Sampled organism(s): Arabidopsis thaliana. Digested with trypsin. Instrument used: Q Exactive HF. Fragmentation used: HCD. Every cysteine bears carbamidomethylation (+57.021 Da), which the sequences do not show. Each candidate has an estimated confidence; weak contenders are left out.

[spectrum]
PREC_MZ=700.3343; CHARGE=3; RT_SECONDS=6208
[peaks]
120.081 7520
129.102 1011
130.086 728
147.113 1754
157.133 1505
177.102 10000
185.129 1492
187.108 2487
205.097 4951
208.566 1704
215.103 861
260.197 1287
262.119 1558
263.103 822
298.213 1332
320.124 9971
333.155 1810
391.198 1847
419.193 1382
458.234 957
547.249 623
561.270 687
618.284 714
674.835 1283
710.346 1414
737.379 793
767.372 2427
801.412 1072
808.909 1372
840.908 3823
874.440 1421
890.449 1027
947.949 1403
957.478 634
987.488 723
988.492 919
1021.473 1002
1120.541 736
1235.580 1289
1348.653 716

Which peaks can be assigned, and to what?
y1 +K (147.11) | y2 +L (260.20) | y6 (737.38) | y7 +H (874.44) | y8 +M(+15.99) (1021.47) | y9 +V (1120.54) | y10 +D (1235.58) | y10^2 (618.28) | y11 +L (1348.65) | y11^2 (674.84) | y12^2 +A (710.35) | y13^2 +N (767.37) | y14^2 +F (840.91) | y15^2 +V (890.45) | y16^2 +D (947.95) | b2 +GF (205.10) | b3 +D (320.12) | b4 +V (419.19) | y1-H2O (129.10) | y1-NH3 (130.09) | y8-CH4SO (957.48) | y14-CH4SO^2 (808.91) | a2 (177.10) | a4 (391.20) | int(DV-CO) (187.11) | int(DV) (215.10) | int(FN) (262.12) | int(FD) (263.10) | int(FNA) (333.16) | F immonium (120.08)

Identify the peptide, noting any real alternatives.
GFDVFNALDVM(+15.99)HNESFLK [confident, 99%]
Another precursor seems to contribute: AILLWTLEPGER, 2+, precursor 699.39. Ions: b2 (185.13) | b3 (298.21) | y4 (458.23) | y7 (801.41) | y8 (987.49)